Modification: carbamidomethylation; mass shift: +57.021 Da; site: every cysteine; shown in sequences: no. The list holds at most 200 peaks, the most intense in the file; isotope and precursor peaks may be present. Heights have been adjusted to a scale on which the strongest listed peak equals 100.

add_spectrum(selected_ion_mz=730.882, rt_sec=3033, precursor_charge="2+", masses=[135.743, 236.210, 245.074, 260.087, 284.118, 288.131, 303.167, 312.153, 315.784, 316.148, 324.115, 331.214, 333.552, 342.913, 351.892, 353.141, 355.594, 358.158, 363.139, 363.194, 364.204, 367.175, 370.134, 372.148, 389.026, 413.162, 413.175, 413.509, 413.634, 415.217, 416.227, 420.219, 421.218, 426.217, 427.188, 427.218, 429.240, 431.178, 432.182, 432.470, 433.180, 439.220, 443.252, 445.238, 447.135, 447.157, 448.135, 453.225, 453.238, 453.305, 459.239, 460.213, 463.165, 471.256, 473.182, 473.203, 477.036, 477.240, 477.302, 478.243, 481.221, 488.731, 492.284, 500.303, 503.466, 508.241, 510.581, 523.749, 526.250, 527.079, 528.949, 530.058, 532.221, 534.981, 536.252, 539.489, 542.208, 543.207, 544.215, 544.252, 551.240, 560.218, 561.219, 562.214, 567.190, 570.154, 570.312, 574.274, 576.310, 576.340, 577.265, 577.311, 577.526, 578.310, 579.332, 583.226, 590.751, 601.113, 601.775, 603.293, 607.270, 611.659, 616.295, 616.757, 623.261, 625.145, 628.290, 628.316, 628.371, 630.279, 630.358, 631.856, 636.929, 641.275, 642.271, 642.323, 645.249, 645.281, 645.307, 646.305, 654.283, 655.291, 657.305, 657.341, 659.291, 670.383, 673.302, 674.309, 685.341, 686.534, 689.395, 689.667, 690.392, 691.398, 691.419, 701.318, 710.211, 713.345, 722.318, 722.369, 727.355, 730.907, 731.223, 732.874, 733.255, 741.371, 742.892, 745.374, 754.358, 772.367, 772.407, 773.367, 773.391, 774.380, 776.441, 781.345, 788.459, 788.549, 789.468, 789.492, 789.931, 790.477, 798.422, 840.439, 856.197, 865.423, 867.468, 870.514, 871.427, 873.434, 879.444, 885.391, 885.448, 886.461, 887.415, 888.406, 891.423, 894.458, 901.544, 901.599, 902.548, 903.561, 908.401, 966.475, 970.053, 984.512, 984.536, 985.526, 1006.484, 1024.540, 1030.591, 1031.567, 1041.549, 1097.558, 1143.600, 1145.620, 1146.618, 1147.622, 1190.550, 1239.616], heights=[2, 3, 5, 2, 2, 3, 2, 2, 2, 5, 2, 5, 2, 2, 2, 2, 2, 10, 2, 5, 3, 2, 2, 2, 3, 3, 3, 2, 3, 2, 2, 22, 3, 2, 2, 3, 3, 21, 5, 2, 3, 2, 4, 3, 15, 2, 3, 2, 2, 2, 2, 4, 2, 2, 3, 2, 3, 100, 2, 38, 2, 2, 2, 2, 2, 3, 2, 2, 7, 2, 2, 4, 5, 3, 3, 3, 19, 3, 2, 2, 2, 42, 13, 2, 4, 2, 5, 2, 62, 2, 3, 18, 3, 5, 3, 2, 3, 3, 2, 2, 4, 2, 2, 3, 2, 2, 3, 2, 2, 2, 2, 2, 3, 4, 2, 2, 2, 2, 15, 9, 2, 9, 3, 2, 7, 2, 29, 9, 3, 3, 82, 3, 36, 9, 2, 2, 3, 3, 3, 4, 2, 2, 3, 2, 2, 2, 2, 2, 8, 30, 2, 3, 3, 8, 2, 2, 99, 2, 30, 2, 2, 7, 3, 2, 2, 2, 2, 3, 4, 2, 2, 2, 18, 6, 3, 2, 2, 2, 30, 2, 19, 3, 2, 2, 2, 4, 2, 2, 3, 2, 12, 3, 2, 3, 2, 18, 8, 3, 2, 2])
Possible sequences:
- SDIDEIVLVGGSTR (high, 99%)
Calculated mass: 1459.7518 Da | Matched intensity: 65% | Cleavages seen: 9 of 13 | Source protein: Endoplasmic reticulum chaperone BiP (HSPA5, P11021) | Position in protein: 354-367 | Organism: Homo sapiens | Neutral mass: 1459.749 Da
Labelled peaks: 245.074 [internal-DE] | 316.148 [b3+] | 358.158 [internal-IDE] | 363.194 [y3+] | 413.162 [b4-H2O+] | 420.219 [y4+] | 431.178 [b4+] | 432.182 [b4+ iso1] | 459.239 [y5-H2O+] | 460.213 [y5-NH3+] | 477.240 [y5+] | 478.243 [y5+ iso1] | 532.221 [a5+] | 542.208 [b5-H2O+] | 543.207 [b5-H2O+ iso1] | 544.215 [b5-H2O+ iso2] | 560.218 [b5+] | 561.219 [b5+ iso1] | 576.310 [y6+] | 577.311 [y6+ iso1] | 578.310 [y6+ iso2] | 645.307 [a6+] | 646.305 [a6+ iso1] | 655.291 [b6-H2O+] | 673.302 [b6+] | 674.309 [b6+ iso1] | 689.395 [y7+] | 722.369 [prec-NH3++] | 754.358 [b7-H2O+] | 772.367 [b7+] | 773.367 [b7+ iso1] | 788.459 [y8+] | 789.468 [y8+ iso1] | 790.477 [y8+ iso2] | 885.448 [b8+] | 901.544 [y9+] | 902.548 [y9+ iso1] | 984.536 [b9+] | 1030.591 [y10+] | 1041.549 [b10+] | 1145.620 [y11+] | 1146.618 [y11+ iso1] | 1147.622 [y11+ iso2]

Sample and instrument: The analysed material came from Homo sapiens. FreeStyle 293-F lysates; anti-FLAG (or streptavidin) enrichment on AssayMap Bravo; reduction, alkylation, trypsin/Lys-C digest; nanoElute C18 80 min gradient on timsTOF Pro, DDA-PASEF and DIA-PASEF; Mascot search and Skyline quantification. Sample conditions: strain: FreeStyle 293-F; material: cells; treatment: GIP (1-42); dose: 1 µM; time: 10 min. The protease used was trypsin.